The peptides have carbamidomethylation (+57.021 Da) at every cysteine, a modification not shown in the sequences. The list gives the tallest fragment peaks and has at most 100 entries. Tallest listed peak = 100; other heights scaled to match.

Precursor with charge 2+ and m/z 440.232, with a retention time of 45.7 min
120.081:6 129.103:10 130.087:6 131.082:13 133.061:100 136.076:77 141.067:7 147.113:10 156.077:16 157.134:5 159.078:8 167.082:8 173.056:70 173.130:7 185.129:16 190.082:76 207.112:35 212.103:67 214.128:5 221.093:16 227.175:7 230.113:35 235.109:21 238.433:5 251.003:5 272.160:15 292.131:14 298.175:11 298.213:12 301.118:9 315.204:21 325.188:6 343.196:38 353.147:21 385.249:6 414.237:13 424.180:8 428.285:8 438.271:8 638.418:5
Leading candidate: ASALIAYGN, firm
Mods: none; Monoisotopic mass: 878.4498 Da; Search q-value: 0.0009; Protein's organism: Aspergillus oryzae; Cleavage: one end was not made by the enzyme
Peak annotations: a_2 at 131.082, y_1 at 133.061, Y immonium at 136.076, b_2-H2O at 141.067, int. AL-CO at 157.134, b_2 at 159.078, y_2-NH3 at 173.056, int. AL at 185.129, y_2 at 190.082, int. AY-CO at 207.112, b_3-H2O at 212.103, int. YG at 221.093, int. LI at 227.175, b_3 at 230.113, int. AY at 235.109, int. SAL at 272.160, int. AYG at 292.131, int. ALI at 298.213, a_4 at 315.204, b_4-H2O at 325.188, b_4 at 343.196, y_3 at 353.147, y_4 at 424.180, b_5-H2O at 438.271

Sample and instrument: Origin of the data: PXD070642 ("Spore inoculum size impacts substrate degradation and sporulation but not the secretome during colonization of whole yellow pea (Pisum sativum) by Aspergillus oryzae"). The study's record names Lathyrus oleraceus and Aspergillus oryzae RIB40. Sample details: material: aqueous extract of colonized pea; time: 7 days; medium: whole yellow pea (solid-state fermentation). Cleaved with trypsin. Instrument for these spectra: Orbitrap Exploris 480.